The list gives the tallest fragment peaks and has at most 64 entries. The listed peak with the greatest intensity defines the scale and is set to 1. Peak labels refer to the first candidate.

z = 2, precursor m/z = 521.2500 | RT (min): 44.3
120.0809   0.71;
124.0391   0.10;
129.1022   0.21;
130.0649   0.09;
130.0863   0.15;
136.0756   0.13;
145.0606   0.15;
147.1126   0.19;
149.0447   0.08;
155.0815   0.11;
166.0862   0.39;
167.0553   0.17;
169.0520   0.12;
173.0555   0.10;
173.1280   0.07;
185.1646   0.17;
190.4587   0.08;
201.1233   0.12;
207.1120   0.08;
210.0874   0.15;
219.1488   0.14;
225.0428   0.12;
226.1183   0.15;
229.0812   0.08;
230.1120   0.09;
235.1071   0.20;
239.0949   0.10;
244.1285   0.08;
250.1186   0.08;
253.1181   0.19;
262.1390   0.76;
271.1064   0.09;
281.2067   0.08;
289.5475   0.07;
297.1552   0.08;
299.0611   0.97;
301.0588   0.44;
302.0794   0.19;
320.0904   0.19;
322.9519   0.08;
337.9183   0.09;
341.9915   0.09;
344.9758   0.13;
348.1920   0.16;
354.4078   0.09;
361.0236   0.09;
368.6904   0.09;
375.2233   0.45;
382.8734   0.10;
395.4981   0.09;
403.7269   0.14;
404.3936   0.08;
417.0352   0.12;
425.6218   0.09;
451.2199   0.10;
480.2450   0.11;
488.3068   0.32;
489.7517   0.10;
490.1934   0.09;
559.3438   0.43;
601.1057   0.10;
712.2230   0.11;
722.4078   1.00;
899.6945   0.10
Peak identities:
m/z 129.1022: y(1)-18
m/z 130.0863: y(1)-17
m/z 136.0756: immonium Y
m/z 145.0606: a(2)
m/z 147.1126: y(1)
m/z 173.0555: b(2)
m/z 244.1285: y(2)-18
m/z 262.1390: y(2)
m/z 302.0794: b(3)-18
m/z 320.0904: b(3)
m/z 348.1920: int. YAL
m/z 375.2233: y(3)
m/z 488.3068: y(4)
m/z 490.1934: b(5)-64
m/z 559.3438: y(5)
m/z 722.4078: y(6)
Peptide matches:
1. DGM[+15.9949]YALIDK - 99%
Chemical formula: C45H72N10O16S; Theoretical neutral mass: 1040.4848 Da; Share of listed intensity explained: 39%; Cleavages seen: 7 of 8; Protein match: Electron transfer flavoprotein subunit beta (THSYN_13015, A0A2K8U874); Protein positions: 280-288; Protein's organism: Candidatus Thiodictyon; Measured neutral mass: 1040.485 Da; Order not fixed by the main ion series: D1-G2

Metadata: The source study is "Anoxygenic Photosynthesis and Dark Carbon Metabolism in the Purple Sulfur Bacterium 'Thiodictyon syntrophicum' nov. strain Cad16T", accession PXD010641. Organism: Candidatus Thiodictyon syntrophicum str. Cad16. Experimental condition: strain: Cad16T; genome: GCA_002813775.1; material: cells from in situ dialysis bag culture; medium: autotrophic Pfennig's medium II; setting: Lake Cadagno chemocline, in situ. Protease: trypsin. Instrument and fragmentation method: Q Exactive, HCD.